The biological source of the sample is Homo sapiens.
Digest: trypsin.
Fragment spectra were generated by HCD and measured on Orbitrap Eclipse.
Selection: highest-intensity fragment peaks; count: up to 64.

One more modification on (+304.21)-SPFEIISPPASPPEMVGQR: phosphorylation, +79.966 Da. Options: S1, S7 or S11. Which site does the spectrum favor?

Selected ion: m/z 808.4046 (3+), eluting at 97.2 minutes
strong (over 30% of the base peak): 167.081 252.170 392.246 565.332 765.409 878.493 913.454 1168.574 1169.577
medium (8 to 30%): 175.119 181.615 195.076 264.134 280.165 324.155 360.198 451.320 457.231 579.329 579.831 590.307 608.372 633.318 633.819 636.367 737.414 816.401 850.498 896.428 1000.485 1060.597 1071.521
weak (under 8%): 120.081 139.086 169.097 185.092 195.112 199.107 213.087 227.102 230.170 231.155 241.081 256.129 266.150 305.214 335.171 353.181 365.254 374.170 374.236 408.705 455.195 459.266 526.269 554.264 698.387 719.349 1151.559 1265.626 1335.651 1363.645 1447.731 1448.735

The residue carrying it is S7: (+304.21)-SPFEIIS(+79.97)PPASPPEMVGQR. A modification at S7 accounts for y9 at 1000.485, y10 at 1071.521 and y11 at 1168.574, whereas one at S11 does not. Compatible with b1 at 392.246, b4 at 765.409 and b5 at 878.493: S7. Not compatible: S1.

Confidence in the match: firm
Marked peaks: [(120.08, "immonium F"), (167.08, "internal SP-H2O"), (169.10, "internal PA"), (175.12, "y1"), (185.09, "internal SP"), (195.11, "internal PP"), (199.11, "internal PE-CO"), (227.10, "internal PE"), (256.13, "internal PAS"), (266.15, "internal PPA"), (305.21, "tag ion"), (324.16, "internal PPE"), (353.18, "internal PPAS"), (360.20, "y3"), (374.17, "internal PFE"), (392.25, "b1"), (408.71, "y7 2+"), (455.20, "internal PPEM"), (457.23, "y8 2+"), (459.27, "y4"), (554.26, "internal PPEMV"), (590.31, "y5"), (608.37, "a3"), (633.32, "y12 2+"), (633.82, "y12 2+ isotope"), (636.37, "b3"), (719.35, "y6"), (737.41, "a4"), (765.41, "b4"), (816.40, "y7"), (850.50, "a5"), (878.49, "b5"), (896.43, "y8-NH3"), (913.45, "y8"), (1000.49, "y9"), (1060.60, "b7-H3PO4"), (1071.52, "y10"), (1151.56, "y11-NH3"), (1168.57, "y11"), (1169.58, "y11 isotope"), (1265.63, "y12"), (1447.73, "y14-H3PO4"), (1448.74, "y14-H3PO4 isotope")]